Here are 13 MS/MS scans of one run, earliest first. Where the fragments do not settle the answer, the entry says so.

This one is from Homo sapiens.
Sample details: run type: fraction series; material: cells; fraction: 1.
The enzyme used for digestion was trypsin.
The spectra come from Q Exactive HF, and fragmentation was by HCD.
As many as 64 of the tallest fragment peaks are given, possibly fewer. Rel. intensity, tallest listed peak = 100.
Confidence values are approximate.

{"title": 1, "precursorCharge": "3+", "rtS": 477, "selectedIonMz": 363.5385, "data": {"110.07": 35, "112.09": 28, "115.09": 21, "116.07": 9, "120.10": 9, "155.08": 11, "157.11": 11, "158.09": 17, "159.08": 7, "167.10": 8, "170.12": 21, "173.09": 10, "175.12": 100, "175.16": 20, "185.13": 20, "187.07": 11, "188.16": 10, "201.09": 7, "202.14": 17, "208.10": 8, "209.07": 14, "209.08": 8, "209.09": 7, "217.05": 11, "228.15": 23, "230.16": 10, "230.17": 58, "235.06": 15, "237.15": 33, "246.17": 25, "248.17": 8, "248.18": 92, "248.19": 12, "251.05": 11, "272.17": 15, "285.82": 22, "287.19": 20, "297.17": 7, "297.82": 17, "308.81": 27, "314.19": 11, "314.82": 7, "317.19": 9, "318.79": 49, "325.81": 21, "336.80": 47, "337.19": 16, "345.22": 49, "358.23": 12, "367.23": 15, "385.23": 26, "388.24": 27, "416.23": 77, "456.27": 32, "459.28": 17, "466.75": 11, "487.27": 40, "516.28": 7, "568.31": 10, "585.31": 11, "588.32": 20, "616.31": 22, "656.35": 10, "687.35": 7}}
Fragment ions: 175.12 y1 | 416.23 b2 | 230.17 intact tag | 487.27 b3 | 237.15 y4(2+) | 456.27 y4-NH3 | 112.09 immonium R-NH3 | 388.24 a2 | 385.23 y3-NH3 | 616.31 b4 | 287.19 b1 | 588.32 a4 | 158.09 y1-NH3 | 459.28 a3 | 337.19 y6(2+) | 585.31 y5-NH3 | 314.19 y2-NH3 | 157.11 y1-H2O | 656.35 y6-NH3 | 687.35 b5
Top candidate: (tmt)-GEAEAARR
How sure: fairly confident, 90%

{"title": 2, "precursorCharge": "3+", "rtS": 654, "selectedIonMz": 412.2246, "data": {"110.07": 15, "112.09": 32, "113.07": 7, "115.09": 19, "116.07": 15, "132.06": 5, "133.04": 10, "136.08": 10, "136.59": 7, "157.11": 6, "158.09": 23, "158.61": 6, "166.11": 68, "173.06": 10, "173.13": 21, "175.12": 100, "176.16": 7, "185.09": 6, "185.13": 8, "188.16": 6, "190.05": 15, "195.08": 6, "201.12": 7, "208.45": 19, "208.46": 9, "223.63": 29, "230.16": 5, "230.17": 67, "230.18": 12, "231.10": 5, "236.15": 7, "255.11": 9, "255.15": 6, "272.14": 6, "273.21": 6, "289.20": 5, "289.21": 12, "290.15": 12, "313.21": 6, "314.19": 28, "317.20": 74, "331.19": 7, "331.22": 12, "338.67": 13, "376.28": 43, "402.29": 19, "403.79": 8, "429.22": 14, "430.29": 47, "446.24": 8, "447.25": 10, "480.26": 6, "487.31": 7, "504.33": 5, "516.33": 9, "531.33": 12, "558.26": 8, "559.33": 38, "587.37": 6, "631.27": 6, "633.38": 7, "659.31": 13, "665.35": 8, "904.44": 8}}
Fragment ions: none made
Top candidate: no reliable match

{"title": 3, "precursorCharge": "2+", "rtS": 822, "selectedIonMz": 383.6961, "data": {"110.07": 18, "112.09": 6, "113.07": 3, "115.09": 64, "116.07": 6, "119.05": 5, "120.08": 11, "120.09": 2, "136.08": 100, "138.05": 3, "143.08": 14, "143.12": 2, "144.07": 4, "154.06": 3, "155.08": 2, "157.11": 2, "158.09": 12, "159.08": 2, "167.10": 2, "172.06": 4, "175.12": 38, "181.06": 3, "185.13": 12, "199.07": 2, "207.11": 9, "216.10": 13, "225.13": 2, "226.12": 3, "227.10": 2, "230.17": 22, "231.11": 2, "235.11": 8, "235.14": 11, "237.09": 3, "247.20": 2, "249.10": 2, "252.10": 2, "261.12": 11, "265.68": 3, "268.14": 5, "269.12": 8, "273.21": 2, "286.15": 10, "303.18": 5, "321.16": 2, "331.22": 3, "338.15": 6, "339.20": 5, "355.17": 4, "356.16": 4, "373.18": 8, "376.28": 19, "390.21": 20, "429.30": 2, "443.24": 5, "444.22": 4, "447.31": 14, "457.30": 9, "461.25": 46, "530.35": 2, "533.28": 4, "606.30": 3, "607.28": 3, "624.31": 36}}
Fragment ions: none made
Top candidate: unknown

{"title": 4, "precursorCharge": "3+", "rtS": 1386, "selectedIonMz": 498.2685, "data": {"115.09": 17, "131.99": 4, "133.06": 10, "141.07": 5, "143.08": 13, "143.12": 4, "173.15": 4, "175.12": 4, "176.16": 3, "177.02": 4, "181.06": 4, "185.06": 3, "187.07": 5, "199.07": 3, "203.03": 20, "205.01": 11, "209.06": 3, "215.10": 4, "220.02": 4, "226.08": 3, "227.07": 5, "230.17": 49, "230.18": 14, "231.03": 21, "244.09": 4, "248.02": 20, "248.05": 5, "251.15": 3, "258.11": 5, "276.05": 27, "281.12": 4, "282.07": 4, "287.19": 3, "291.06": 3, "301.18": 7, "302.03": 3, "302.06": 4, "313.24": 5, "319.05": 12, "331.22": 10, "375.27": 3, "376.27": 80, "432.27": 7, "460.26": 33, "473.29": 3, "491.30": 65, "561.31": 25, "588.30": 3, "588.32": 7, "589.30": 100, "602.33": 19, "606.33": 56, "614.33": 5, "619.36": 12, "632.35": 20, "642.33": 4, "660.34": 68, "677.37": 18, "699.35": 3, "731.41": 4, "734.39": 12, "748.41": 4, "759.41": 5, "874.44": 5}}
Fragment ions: 589.30 b3 | 376.27 y1 | 660.34 b4 | 491.30 y2 | 230.17 intact tag | 460.26 b2 | 561.31 a3 | 632.35 a4 | 602.33 y3-NH3 | 619.36 y3 | 734.39 y4 | 331.22 b1 | 432.27 a2 | 301.18 y3-H2O(2+) | 759.41 b5 | 874.44 b6 | 215.10 int VD | 244.09 int DQ | 642.33 b4-H2O | 731.41 a5 | 473.29 y2-H2O
Top candidate: (tmt)-TEEAVDQDK(tmt)
How sure: confident, 99%

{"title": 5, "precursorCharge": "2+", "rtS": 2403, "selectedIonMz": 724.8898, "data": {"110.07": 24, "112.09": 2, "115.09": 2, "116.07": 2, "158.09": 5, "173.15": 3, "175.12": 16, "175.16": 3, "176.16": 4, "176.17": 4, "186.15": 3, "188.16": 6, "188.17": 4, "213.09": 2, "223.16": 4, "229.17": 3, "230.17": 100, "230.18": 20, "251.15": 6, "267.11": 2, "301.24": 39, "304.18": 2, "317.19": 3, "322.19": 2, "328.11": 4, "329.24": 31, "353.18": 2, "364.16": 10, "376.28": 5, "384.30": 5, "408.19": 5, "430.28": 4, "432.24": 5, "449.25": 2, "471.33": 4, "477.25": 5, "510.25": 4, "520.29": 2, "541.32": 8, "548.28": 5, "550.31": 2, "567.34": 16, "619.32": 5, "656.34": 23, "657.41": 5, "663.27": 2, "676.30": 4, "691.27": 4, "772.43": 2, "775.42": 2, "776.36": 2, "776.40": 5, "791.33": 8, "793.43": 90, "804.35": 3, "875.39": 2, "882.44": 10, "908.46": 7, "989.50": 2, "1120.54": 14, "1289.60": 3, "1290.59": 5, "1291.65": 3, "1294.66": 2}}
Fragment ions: 230.17 intact tag | 793.43 y7 | 301.24 a1 | 329.24 b1 | 110.07 immonium H | 656.34 b4 | 567.34 y5 | 175.12 y1 | 1120.54 y10 | 882.44 b6 | 364.16 int PEH | 541.32 b3 | 908.46 y8 | 251.15 int HL | 477.25 int PEHL | 548.28 int PEHLA | 619.32 int PEHLAA | 158.09 y1-NH3 | 776.40 y7-NH3 | 430.28 y4 | 328.11 int PDD | 510.25 b7(2+) | 223.16 int HL-CO | 691.27 int PDDPEH | 317.19 y3 | 112.09 immonium R-NH3 | 267.11 int EH | 550.31 y5-NH3 | 213.09 int PD | 322.19 int HLA | 775.42 y7-H2O
Top candidate: (tmt)-VPDDPEHLAAR
How sure: confident, 99%

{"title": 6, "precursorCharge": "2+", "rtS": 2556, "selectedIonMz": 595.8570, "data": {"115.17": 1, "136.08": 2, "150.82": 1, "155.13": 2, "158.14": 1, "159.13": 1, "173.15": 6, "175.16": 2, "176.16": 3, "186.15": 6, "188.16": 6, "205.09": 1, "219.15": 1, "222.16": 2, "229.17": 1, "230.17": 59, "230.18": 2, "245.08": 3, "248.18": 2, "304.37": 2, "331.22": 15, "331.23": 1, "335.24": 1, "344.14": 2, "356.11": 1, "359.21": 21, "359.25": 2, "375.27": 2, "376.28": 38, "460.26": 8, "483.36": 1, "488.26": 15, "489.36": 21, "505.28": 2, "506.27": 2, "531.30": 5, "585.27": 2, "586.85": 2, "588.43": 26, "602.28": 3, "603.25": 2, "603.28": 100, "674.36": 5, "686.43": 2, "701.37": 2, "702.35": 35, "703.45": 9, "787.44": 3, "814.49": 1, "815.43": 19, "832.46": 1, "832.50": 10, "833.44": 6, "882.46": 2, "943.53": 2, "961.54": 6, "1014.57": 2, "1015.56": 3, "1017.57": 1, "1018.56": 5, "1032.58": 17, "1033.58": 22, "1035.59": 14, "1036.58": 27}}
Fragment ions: none made
Top candidate: unknown

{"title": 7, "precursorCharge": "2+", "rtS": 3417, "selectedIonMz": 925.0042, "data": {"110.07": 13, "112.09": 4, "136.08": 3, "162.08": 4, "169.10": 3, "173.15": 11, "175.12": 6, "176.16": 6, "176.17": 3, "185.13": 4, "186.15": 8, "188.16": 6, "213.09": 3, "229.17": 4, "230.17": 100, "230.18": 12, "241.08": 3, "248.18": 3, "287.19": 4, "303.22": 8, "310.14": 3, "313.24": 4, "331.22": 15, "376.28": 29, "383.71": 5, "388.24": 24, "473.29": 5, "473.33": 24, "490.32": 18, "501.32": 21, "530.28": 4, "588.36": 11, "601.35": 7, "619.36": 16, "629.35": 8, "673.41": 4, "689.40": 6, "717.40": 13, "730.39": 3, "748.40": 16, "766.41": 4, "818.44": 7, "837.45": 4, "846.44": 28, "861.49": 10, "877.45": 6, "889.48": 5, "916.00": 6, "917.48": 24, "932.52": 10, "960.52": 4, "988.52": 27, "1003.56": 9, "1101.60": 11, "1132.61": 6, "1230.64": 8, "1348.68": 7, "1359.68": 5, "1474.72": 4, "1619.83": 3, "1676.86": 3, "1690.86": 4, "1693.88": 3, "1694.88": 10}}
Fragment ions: 230.17 intact tag | 376.28 y1 | 846.44 b6 | 988.52 b8 | 473.33 a3 | 917.48 b7 | 388.24 b2 | 501.32 b3 | 490.32 y2 | 748.40 y4 | 619.36 y3 | 331.22 b1 | 717.40 b5 | 1101.60 b9 | 588.36 b4 | 932.52 y6 | 861.49 y5 | 1003.56 y7 | 1230.64 b10 | 303.22 a1 | 601.35 y3-H2O | 1348.68 y10 | 818.44 a6 | 916.00 parent-H2O(2+) | 689.40 a5 | 1132.61 y8 | 1359.68 b11 | 473.29 y2-NH3 | 889.48 a7 | 185.13 int AI | 960.52 a8 | 730.39 y4-H2O
Top candidate: (tmt)-TGISEEAAIEENK(tmt)
How sure: confident, 99%

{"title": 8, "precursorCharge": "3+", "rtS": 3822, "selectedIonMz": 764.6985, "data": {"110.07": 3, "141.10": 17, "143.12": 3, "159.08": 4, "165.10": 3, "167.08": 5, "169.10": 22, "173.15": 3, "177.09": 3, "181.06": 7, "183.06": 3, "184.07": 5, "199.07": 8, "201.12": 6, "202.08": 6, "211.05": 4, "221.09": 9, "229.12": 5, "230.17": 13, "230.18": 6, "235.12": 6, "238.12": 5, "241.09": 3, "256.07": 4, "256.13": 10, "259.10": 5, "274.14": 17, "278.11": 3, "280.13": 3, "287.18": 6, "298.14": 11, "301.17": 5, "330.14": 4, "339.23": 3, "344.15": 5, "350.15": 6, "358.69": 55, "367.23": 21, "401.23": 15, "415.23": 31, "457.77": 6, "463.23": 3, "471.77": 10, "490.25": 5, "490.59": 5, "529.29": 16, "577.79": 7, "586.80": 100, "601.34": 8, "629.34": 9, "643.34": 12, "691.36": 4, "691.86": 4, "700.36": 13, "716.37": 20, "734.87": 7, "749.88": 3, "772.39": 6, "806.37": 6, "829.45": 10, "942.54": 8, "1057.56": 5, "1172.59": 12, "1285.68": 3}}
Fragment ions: none made
Top candidate: unassigned

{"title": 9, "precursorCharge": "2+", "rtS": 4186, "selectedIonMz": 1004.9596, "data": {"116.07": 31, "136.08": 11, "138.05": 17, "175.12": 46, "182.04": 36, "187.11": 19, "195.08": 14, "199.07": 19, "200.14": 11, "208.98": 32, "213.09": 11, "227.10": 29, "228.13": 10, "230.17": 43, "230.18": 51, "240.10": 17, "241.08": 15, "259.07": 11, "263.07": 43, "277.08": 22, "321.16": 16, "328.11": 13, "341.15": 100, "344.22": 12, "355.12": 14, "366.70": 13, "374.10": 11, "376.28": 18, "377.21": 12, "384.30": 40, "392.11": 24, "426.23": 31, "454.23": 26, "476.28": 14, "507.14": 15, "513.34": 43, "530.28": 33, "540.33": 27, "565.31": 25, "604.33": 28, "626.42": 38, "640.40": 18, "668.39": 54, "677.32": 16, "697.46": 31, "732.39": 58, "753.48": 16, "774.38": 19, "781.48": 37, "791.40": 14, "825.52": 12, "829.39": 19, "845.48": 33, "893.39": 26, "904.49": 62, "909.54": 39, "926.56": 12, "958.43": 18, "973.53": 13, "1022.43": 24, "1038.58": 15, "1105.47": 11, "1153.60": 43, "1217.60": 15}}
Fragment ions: 732.39 b4 | 668.39 b4-CH4SO | 230.17 intact tag | 1153.60 b8-CH4SO | 909.54 b6-CH4SO | 781.48 b5-CH4SO | 845.48 b5 | 116.07 y1 | 604.33 b3 | 540.33 b3-CH4SO | 187.11 y2 | 1038.58 b7-CH4SO | 1217.60 b8 | 476.28 b2 | 973.53 b6 | 377.21 b1
Top candidate: (tmt)-M(ox)VQQLQEDVDM(ox)EDAP
How sure: fairly confident, 90%

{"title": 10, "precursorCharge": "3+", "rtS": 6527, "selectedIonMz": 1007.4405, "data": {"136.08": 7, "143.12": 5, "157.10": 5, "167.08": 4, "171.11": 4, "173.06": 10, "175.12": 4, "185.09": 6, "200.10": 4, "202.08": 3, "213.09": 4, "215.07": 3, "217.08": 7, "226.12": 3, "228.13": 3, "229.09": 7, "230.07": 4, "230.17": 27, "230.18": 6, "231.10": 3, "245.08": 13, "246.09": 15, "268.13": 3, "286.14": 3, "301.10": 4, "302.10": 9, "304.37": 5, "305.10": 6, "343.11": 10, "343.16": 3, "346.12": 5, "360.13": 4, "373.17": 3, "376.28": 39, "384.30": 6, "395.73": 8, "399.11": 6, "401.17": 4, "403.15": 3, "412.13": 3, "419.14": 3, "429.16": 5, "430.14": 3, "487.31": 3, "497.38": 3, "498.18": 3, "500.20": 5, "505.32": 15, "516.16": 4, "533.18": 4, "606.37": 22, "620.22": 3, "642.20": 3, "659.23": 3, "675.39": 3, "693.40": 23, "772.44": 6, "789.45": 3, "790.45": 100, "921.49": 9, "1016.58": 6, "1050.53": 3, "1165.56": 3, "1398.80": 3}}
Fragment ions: 790.45 y5 | 376.28 y1 | 230.17 intact tag | 693.40 y4 | 606.37 y3 | 246.09 int MN | 505.32 y2 | 245.08 int DE | 173.06 int GD | 921.49 y6 | 302.10 int GDE | 395.73 y5(2+) | 136.08 immonium Y | 217.08 int TD | 229.09 int NN | 772.44 y5-H2O | 305.10 b2 | 185.09 int PS | 346.12 int DET | 143.12 int GL-CO | 157.10 int PS-CO | 533.18 b4 | 360.13 int MNN | 213.09 int ET-H2O | 171.11 int GL | 167.08 int PS-H2O | 516.16 b4-NH3 | 620.22 b5 | 286.14 int LGD | 1165.56 y8 | 487.31 y2-H2O | 1050.53 y7 | 228.13 int GLG | 419.14 b3 | 231.10 int ET | 675.39 y4-H2O | 202.08 int NS | 659.23 b6-H2O | 403.15 int GDET | 343.16 int GLGD
Top candidate: (ac)-MMNNSGYSDAGLGLGDETDEMPSTEK(tmt)
How sure: fairly confident, 90%

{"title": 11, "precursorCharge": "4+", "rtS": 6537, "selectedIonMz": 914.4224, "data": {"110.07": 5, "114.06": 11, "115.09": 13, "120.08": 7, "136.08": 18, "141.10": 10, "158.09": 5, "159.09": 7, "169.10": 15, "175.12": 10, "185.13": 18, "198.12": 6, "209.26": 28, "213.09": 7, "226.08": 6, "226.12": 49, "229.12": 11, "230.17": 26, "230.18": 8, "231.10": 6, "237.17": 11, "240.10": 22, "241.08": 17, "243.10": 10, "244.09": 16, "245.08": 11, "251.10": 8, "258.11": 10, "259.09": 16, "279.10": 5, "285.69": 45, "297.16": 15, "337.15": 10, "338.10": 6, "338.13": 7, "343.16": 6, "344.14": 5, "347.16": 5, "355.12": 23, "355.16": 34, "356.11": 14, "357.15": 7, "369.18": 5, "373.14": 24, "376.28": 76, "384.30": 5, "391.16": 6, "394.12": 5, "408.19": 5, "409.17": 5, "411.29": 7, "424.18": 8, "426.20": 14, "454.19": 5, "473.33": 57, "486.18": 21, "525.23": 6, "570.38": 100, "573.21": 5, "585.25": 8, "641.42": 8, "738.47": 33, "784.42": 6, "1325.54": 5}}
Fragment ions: 570.38 y3 | 376.28 y1 | 473.33 y2 | 226.12 int PQ | 285.69 y3(2+) | 355.16 int EPQ | 738.47 y5 | 230.17 intact tag | 373.14 int EQD | 355.12 int EQD-H2O | 240.10 int EQ-H2O | 486.18 b4 | 136.08 immonium Y | 241.08 int EE-H2O | 244.09 int QD | 259.09 int EE | 169.10 int AP | 297.16 int PQA | 426.20 int EPQA | 229.12 int VE | 245.08 int DE | 237.17 y2(2+) | 114.06 b1 | 243.10 b2 | 337.15 int EPQ-H2O | 258.11 int EQ | 141.10 int AP-CO | 251.10 int DY-CO | 585.25 b5 | 641.42 y4 | 231.10 int EE-CO | 343.16 a3 | 198.12 int PQ-CO | 344.14 int DVE | 394.12 int DYD | 279.10 int DY
Top candidate: (ac)-AEQDVENDLLDYDEEEEPQAPQESTPAPPK(tmt)
How sure: fairly confident, 90%

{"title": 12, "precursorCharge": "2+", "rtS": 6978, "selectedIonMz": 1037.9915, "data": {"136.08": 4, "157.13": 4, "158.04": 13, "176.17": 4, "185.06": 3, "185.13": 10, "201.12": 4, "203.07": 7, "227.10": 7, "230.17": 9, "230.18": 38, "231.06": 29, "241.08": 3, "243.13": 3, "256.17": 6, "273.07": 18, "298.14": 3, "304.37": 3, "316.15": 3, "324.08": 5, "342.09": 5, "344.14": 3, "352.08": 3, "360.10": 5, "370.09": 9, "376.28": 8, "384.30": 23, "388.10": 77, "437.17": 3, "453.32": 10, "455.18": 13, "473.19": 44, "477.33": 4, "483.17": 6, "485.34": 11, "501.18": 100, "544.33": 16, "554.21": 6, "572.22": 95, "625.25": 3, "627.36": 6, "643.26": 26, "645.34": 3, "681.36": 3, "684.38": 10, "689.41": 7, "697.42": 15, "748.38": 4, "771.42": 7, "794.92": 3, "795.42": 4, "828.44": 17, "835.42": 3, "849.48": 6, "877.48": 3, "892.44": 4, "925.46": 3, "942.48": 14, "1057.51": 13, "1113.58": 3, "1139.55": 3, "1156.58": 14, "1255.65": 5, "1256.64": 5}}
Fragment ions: none made
Top candidate: no reliable match

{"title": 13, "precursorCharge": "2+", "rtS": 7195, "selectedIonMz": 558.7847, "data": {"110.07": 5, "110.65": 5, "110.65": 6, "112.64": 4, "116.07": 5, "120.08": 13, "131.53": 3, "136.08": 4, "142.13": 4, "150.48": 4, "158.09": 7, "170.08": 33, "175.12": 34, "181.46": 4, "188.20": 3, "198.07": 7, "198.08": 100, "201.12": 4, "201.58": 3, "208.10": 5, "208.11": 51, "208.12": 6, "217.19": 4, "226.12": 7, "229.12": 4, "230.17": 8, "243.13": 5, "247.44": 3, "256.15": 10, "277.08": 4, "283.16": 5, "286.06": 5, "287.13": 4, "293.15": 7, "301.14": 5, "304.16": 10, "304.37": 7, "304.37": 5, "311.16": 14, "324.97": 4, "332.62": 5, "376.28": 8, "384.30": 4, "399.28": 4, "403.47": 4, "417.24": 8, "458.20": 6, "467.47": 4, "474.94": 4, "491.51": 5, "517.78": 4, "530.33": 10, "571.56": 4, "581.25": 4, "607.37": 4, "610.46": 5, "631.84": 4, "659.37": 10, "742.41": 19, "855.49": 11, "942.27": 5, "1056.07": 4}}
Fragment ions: none made
Top candidate: no confident match